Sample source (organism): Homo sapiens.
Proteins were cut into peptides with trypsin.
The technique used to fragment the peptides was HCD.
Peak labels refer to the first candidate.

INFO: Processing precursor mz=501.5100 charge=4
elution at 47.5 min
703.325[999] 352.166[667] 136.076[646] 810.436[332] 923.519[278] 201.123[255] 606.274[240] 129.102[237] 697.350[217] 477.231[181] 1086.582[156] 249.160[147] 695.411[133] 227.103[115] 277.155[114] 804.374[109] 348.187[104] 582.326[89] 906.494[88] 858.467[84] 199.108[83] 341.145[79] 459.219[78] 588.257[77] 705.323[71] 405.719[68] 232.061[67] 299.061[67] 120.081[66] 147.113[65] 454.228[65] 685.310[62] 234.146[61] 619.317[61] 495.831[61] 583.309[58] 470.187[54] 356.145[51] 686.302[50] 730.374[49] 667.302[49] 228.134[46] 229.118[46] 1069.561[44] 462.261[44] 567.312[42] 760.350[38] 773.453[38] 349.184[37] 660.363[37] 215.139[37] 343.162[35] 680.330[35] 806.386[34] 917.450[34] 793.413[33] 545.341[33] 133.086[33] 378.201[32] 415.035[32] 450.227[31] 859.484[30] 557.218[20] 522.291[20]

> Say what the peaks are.
147.113: y1 +K | 234.146: y2 +S | 348.187: y3 +N | 477.231: y4 +E | 606.274: y5 +E | 703.325: y6 +P | 352.166: y6^2 | 804.374: y7 +T | 917.450: y8 +L | 229.118: b2 +DL | 583.309: b5 +KPE | 697.350: b6 +N | 810.436: b7 +L | 405.719: b7^2 | 923.519: b8 +L | 462.261: b8^2 | 1086.582: b9 +Y | 129.102: y1-H2O | 459.219: y4-H2O | 588.257: y5-H2O | 685.310: y6-H2O | 686.302: y6-NH3 | 343.162: y6-H2O^2 | 450.227: y8-H2O^2 | 680.330: b6-NH3 | 793.413: b7-NH3 | 906.494: b8-NH3 | 1069.561: b9-NH3 | 201.123: a2 | 199.108: internal TP | 215.139: internal LT | 227.103: internal PE | 228.134: internal NL | 249.160: internal LY-CO | 277.155: internal LY | 341.145: internal PEN | 356.145: internal PEE | 378.201: internal YLT | 454.228: internal PENL | 470.187: internal PEEN | 557.218: internal PEENS | 567.312: internal PENLL | 730.374: internal PENLLY | 136.076: imm Y

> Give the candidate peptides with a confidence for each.
DLKPENLLYLTPEENSK
Est. probability: 90%

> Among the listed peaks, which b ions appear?
b2, b5, b6, b7, b8 and b9.